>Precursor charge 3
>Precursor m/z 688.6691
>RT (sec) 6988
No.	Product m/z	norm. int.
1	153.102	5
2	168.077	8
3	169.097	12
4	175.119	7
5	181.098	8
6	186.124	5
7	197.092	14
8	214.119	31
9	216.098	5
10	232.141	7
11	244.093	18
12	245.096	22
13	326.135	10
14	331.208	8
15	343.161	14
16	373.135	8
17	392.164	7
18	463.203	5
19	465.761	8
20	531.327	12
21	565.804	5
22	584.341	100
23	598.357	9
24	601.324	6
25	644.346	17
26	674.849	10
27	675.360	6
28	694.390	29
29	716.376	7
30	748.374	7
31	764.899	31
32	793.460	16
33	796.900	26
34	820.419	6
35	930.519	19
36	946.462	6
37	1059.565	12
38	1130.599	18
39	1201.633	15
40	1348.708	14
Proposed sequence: VNEEPM(ox)FAAEHVYSIVGR
Confidence: near certain, 99%
Alternatives: none in contention
Modifications: oxidation on M6
Elemental formula: C91H138N24O29S
Error: +3.5 ppm
Bonds covered: 15 of 17
Stretches of unproven order: V1-N2, S14-I15
Ions assigned:
y14-CH4SO++: 764.899
b2: 214.119
y6: 694.390
y14++: 796.900
internal PM(ox): 245.096
y8: 930.519
y10: 1130.599
internal NE: 244.093
y7: 793.460
y11: 1201.633
b3: 343.161
b2-NH3: 197.092
y12: 1348.708
y9: 1059.565
y5: 531.327
b3-NH3: 326.135
y12++: 674.849
internal NEE: 373.135
y3: 331.208
y8++: 465.761
y1: 175.119
y13++: 748.374
y2: 232.141
internal PM(ox)F: 392.164
y13-CH4SO++: 716.376
y11++: 601.324
internal PM(ox)FA: 463.203
y10++: 565.804
a2: 186.124
internal NE-CO: 216.098

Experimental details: Organisms in this study: Caenorhabditis elegans and Homo sapiens. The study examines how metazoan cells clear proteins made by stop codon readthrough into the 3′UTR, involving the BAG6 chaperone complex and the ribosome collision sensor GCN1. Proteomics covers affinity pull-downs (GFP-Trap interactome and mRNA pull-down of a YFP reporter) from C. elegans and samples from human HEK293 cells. For digestion, trypsin was used. Measured on Q Exactive HF (HCD).